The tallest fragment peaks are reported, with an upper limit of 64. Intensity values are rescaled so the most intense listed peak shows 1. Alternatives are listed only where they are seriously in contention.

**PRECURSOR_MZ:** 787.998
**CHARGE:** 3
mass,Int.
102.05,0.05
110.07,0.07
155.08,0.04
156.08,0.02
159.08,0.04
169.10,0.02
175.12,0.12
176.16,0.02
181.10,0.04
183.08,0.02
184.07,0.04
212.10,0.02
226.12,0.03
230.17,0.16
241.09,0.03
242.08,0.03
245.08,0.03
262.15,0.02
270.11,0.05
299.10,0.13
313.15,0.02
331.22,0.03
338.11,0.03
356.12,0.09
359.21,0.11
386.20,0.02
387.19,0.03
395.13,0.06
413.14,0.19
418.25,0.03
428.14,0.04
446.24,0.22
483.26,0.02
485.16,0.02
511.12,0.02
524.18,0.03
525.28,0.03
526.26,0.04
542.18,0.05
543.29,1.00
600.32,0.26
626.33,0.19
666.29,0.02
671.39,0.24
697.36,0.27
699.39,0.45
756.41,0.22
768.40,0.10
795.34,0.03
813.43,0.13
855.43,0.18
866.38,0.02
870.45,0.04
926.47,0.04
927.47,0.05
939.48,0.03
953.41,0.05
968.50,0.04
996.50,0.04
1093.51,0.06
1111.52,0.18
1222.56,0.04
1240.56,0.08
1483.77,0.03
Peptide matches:
1) (+229.16)-ESPGVGGGS(+79.97)GDEASAAT(+79.97)PPSSR (confidence 99%)
Mods: a TMT 6/10/11-plex tag on the N-terminus, phosphorylation on S9 and phosphorylation on T17; Formula: C86[13C]4H147N26[15N]O43P2; Calculated mass: 2360.9726 Da; Matched intensity: 59%; Cleavages seen: 12 of 21; Protein: Zinc finger and BTB domain-containing protein 22 (ZBTB22, O15209); Organism: Homo sapiens
Identified fragments:
699.39	b5
697.36	y7-H3PO4
600.32	b4
671.39	a5
446.24	b2
756.41	b6
626.33	y6-H3PO4
855.43	y9-H3PO4
1111.52	b11-H3PO4
230.17	cleaved tag
813.43	b7
175.12	y1
359.21	b1
768.40	y8-H3PO4
1240.56	b12-H3PO4
102.05	imm E
953.41	y9
155.08	int(PG)
996.50	b10-H3PO4
526.26	y5-NH3
926.47	y10-H3PO4
159.08	int(AS)
870.45	b8
418.25	a2
245.08	int(DE)
939.48	b9-H3PO4
795.34	y7
331.22	a1
866.38	y8
262.15	y2

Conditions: The specimen is from Homo sapiens. Sample conditions: strain: SPC2 induced pluripotent stem cell line; material: iPSC-derived alveolar epithelial type 2 cells; time: day 113 of differentiation; medium: CK+DCI medium, 3D Matrigel alveolospheres. Protease: trypsin. Spectrometer: Q Exactive HF-X. Fragments with a clear isotope pattern were recalculated as singly charged ions.